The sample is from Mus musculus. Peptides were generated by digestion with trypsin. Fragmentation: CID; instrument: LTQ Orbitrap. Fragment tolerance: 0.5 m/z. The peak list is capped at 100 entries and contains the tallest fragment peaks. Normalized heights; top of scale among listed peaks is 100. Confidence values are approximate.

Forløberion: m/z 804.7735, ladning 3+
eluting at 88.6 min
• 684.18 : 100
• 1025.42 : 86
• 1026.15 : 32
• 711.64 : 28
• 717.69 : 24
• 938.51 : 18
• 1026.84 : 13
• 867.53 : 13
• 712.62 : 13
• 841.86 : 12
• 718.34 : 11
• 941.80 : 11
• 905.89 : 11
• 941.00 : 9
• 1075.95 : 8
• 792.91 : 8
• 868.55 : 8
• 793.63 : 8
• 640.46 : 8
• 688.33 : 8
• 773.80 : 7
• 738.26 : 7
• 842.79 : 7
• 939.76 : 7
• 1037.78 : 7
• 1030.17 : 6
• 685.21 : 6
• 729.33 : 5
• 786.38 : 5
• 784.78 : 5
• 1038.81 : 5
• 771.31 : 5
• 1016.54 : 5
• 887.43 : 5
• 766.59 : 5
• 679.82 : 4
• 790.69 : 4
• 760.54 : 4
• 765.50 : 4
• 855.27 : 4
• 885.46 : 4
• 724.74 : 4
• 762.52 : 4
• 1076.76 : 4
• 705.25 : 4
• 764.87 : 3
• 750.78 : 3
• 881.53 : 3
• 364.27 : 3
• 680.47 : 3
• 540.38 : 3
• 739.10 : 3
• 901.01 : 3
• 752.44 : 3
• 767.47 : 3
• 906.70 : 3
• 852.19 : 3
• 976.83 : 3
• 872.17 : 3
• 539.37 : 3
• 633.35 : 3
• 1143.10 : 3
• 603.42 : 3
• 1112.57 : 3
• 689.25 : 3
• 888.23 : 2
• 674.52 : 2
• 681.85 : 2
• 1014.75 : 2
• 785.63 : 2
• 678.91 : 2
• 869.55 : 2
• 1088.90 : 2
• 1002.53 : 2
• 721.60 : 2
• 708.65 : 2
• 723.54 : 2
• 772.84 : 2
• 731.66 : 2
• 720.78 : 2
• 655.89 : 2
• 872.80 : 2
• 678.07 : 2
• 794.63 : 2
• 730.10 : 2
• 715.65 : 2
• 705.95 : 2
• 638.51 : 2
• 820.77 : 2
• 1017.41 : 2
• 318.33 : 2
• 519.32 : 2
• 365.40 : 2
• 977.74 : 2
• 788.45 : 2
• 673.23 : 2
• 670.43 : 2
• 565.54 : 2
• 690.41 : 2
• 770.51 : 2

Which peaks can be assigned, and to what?
y5 = 539.37; y6 +T = 640.46; y7 +A = 711.64; y9 +GV = 867.53; y10 +A = 938.51; y11 +V = 1037.78; y17²⁺ = 841.86; y18²⁺ +Q = 905.89; y19²⁺ +A = 941.00; y21²⁺ +PA = 1025.42; y21³⁺ = 684.18; y22²⁺ +T = 1075.95; y22³⁺ = 717.69; b3 +DFT = 364.27; b6 +PAA = 603.42; b16-H2O²⁺ = 792.91; y7 M+1 = 712.62; y9 M+1 = 868.55; y11 M+1 = 1038.81

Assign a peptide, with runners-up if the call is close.
DFTPAAQAAFQKVVAGVATALAHK
Reliability: confident

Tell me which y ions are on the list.
y5, y6, y7, y9, y10, y11, y17, y18, y19, y21 and y22.

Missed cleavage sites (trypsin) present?
1 (after K12).